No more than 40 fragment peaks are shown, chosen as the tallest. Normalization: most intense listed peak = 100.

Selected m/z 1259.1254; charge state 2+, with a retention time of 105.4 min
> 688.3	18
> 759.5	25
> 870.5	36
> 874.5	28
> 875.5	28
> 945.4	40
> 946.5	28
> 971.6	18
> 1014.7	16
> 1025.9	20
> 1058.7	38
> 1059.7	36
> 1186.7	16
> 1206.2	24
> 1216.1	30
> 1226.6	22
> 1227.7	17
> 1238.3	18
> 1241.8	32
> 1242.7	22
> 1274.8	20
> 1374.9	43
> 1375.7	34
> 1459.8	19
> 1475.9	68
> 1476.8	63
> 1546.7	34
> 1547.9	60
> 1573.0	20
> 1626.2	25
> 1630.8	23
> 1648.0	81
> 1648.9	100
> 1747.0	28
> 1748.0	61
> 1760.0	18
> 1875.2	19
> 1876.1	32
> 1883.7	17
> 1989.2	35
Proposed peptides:
  SADQQLQVTATTSQIADAAENIGGK | 0.99
Intensity explained: 62%
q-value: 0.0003
Source protein: Manganese-binding lipoprotein MntA (mntA, O34385)
Position in protein: 27-51
Taxon: Bacillus subtilis
Observed mass: 2516.236 Da
Order not shown by the fragments: S1-L6, T12-S13, A19-K25
Peak labels:
m/z 688.3: y7
m/z 759.5: y8
m/z 874.5: y9
m/z 945.4: y10
m/z 1058.7: y11
m/z 1186.7: y12
m/z 1374.9: y14
m/z 1475.9: y15
m/z 1546.7: y16
m/z 1648.0: y17
m/z 1747.0: y18
m/z 1875.2: y19
m/z 870.5: b8
m/z 971.6: b9
m/z 1459.8: b14
m/z 1573.0: b15
m/z 1630.8: y17-NH3
m/z 1226.6: b12-H2O
m/z 1014.7: a10
m/z 946.5: y10+i
m/z 1375.7: y14+i
m/z 1476.8: y15+i
m/z 1648.9: y17+i

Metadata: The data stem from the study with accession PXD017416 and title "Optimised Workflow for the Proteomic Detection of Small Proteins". The origin of the sample is Bacillus subtilis subsp. subtilis str. 168. Recorded for this sample: strain: 168 trp+; material: cells; extract: Lys-C digest; method: LTQ Orbitrap Elite, CID. These are CID spectra. Fragment m/z values are accurate only to about 0.5.